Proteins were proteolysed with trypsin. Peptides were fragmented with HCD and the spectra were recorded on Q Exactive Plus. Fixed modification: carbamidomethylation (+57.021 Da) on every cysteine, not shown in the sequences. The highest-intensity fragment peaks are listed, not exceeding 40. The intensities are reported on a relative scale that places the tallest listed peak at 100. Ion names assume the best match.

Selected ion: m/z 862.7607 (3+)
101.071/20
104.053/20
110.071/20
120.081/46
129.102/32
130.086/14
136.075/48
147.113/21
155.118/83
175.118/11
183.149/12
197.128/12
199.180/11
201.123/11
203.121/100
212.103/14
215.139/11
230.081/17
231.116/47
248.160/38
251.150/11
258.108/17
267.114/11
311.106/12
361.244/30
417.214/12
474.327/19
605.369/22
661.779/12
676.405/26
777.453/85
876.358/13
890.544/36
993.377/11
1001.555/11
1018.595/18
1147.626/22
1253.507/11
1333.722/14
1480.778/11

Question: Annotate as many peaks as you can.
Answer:
- y1 +K, 147.113
- y2 +T, 248.160
- y3 +L, 361.244
- y4 +L, 474.327
- y5 +M, 605.369
- y6 +A, 676.405
- y7 +T, 777.453
- y8 +I, 890.544
- y9 +Q, 1018.595
- b2 +VM, 231.116
- b8, 993.377
- y1-H2O, 129.102
- y1-NH3, 130.086
- b11-H2O^2, 661.779
- a2, 203.121
- int(IT-H2O), 197.128
- int(IT), 215.139
- int(HL), 251.150
- int(EQ), 258.108
- int(YM[+15.9949]), 311.106
- int(ITAM), 417.214
- imm Q, 101.071
- imm M, 104.053
- imm H, 110.071
- imm F, 120.081
- imm Y, 136.075

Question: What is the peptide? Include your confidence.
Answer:
1) VMYM[+15.9949]GEEHLFSVEQITAMLLTK [95%]

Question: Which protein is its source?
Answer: Heat shock protein 105 kDa (HSPH1, Q92598), residues 103 to 124.

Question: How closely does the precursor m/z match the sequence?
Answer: The computed m/z is 862.7599; the error is therefore +0.9 ppm.